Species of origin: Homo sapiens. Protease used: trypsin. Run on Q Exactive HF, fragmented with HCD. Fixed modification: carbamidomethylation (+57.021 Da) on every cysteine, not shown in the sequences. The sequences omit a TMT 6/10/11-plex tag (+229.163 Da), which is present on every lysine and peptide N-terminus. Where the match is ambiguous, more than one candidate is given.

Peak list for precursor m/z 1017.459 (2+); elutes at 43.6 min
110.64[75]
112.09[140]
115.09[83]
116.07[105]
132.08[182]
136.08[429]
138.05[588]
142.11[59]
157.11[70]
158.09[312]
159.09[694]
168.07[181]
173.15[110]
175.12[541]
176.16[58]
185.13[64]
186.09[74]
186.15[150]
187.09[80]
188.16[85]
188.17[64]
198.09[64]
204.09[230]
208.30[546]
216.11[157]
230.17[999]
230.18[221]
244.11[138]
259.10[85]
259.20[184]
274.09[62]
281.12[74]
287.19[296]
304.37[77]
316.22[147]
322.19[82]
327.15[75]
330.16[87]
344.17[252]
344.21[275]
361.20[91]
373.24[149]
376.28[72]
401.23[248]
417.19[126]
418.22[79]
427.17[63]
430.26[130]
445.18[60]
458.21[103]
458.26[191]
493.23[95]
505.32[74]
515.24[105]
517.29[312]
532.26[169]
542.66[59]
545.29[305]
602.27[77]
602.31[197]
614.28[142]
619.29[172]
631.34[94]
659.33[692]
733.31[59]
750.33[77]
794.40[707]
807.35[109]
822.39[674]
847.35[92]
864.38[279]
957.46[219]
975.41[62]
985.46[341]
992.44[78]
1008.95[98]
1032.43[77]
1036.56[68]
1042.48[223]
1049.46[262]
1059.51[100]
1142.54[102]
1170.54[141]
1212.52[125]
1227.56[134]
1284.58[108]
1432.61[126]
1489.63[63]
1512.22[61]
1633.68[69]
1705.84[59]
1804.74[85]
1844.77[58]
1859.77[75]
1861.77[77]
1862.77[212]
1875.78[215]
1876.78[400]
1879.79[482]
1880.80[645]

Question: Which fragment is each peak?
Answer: [(175.12, "y1"), (361.20, "y2"), (418.22, "y3"), (532.26, "y5"), (619.29, "y6"), (750.33, "y7"), (807.35, "y8"), (864.38, "y9"), (992.44, "y10"), (1049.46, "y11"), (1212.52, "y12"), (1432.61, "y14"), (1489.63, "y15"), (1633.68, "y17"), (287.19, "b1"), (344.21, "b2"), (401.23, "b3"), (458.26, "b4"), (545.29, "b5"), (602.31, "b6"), (659.33, "b7"), (822.39, "b8"), (985.46, "b9"), (1042.48, "b10"), (1170.54, "b11"), (1227.56, "b12"), (1284.58, "b13"), (157.11, "y1-H2O"), (158.09, "y1-NH3"), (344.17, "y2-NH3"), (458.21, "y4-NH3"), (515.24, "y5-NH3"), (602.27, "y6-NH3"), (733.31, "y7-NH3"), (847.35, "y9-NH3"), (975.41, "y10-NH3"), (1032.43, "y11-NH3"), (259.20, "a1"), (316.22, "a2"), (373.24, "a3"), (430.26, "a4"), (517.29, "a5"), (631.34, "a7"), (794.40, "a8"), (957.46, "a9"), (1142.54, "a11"), (1008.95, "precursor-NH3^2"), (186.09, "int. GQ"), (216.11, "int. GW-CO"), (244.11, "int. GW"), (259.10, "int. GGGS"), (112.09, "imm(R-NH3)"), (136.08, "imm(Y)"), (159.09, "imm(W)"), (230.17, "whole tag")]

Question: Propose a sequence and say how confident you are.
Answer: GGGGSGGYYGQGGMSGGGWR (99%)

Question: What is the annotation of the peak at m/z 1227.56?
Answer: m/z 1227.56 is b12: the first 12 residues (GGGGSGGYYGQG), charge 1+.

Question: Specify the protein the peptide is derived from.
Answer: Heterogeneous nuclear ribonucleoprotein H3 (HNRNPH3, P31942), residues 324 to 343.

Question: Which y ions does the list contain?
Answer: y1, y2, y3, y5, y6, y7, y8, y9, y10, y11, y12, y14, y15 and y17.

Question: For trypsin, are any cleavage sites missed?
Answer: No missed cleavages.